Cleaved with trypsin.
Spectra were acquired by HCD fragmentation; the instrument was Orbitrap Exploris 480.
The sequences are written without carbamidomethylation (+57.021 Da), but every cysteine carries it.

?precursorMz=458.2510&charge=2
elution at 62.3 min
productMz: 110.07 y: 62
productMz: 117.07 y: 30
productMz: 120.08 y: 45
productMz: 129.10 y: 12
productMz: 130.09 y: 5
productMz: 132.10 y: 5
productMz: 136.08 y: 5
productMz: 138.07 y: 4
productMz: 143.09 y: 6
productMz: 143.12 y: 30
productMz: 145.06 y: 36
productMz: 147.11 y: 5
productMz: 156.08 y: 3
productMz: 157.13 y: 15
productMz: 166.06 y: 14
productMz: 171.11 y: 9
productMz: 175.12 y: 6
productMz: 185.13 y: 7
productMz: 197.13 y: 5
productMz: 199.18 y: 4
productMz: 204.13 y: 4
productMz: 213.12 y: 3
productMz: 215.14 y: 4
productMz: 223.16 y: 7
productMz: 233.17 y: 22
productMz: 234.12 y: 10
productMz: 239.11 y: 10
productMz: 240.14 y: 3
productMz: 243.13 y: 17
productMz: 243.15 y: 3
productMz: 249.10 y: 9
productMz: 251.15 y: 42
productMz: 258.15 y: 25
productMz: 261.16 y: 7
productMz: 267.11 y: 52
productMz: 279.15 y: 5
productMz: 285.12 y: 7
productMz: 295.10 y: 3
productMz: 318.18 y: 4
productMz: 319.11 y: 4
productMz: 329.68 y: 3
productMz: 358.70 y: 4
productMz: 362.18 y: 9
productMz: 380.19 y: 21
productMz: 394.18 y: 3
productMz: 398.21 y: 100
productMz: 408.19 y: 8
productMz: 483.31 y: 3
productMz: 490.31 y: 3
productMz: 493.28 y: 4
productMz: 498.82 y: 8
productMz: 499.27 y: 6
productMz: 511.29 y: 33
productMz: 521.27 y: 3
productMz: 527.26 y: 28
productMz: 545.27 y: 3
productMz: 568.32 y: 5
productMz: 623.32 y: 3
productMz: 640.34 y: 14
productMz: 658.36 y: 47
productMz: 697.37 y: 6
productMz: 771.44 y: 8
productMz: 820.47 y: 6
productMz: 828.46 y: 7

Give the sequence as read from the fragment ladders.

For the precursor at m/z 458.2510 in charge state 2+, the neutral mass is 914.487 Da.

y series, read from the C-terminus, beginning at water plus a proton (19.018):
y1 132.10: +113.08 = L/I
y3 398.21: +266.11 = tentatively E + H, order unknown
y4 511.29: +113.08 = L/I
y5 658.36: +147.07 = F
y6 771.44: +113.08 = L/I
y7 828.46: +57.02 = G
Last y -> MH+ (whole peptide): 87.03 = S

b ladder (N-terminus first), start = proton (1.007):
b2 145.06: +144.05 = tentatively G + S, order unknown
b3 258.15: +113.09 = L/I

That gives SGLFL(266.11 Da)L; these steps do not settle the rest. Each L may be isoleucine.

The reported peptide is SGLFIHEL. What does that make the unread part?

HE weighs 266.102, for the gap of 266.11.
Its calculated mass is 914.486 Da, and the precursor gives 914.487.

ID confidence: confident, 99%
Fragment matches: 132.10 is y1, 398.21 is y3, 511.29 is y4, 658.36 is y5, 329.68 is y5^2, 771.44 is y6, 828.46 is y7, 145.06 is b2, 258.15 is b3, 243.13 is y2-H2O, 380.19 is y3-H2O, 493.28 is y4-H2O, 640.34 is y5-H2O, 240.14 is b3-H2O, 117.07 is a2, 143.12 is internal GL-CO, 171.11 is internal GL, 223.16 is internal IH-CO, 233.17 is internal LF-CO, 239.11 is internal HE-CO, 249.10 is internal HE-H2O, 251.15 is internal IH, 261.16 is internal LF, 267.11 is internal HE, 318.18 is internal GLF, 527.26 is internal FIHE, 110.07 is imm. H, 120.08 is imm. F